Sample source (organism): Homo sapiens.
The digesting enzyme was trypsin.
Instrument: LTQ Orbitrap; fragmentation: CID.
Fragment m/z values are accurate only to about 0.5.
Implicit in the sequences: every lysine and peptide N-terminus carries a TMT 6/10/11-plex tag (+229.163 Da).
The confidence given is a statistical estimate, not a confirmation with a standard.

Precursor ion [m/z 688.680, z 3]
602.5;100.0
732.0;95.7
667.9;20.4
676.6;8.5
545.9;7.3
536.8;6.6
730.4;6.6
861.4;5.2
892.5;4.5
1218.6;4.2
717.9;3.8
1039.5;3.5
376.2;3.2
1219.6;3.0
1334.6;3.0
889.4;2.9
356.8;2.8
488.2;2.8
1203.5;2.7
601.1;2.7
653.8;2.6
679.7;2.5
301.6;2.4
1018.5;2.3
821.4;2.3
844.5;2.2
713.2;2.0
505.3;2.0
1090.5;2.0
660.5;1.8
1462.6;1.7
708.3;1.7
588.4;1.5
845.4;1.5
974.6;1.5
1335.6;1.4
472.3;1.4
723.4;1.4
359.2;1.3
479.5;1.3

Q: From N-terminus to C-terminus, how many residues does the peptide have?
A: It has 13 residues.

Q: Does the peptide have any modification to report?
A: Modifications to report: none.

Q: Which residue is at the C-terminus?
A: Lysine, i.e. K.

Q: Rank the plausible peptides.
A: DHMQDSFLMQPEK
Estimated confidence: 99%

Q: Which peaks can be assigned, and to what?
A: 376.2 (y1 +K), 505.3 (y2 +E), 301.6 (y3++ +P), 730.4 (y4 +Q), 861.4 (y5 +M), 974.6 (y6 +L), 1090.5 (b7), 545.9 (b7++), 1203.5 (b8 +L), 1334.6 (b9 +M), 667.9 (b9++), 1462.6 (b10 +Q), 732.0 (b10++), 844.5 (y5-NH3), 536.8 (b7-H2O++), 602.5 (b8++ or y3), 845.4 (y5-NH3 isotope), 1335.6 (b9 isotope)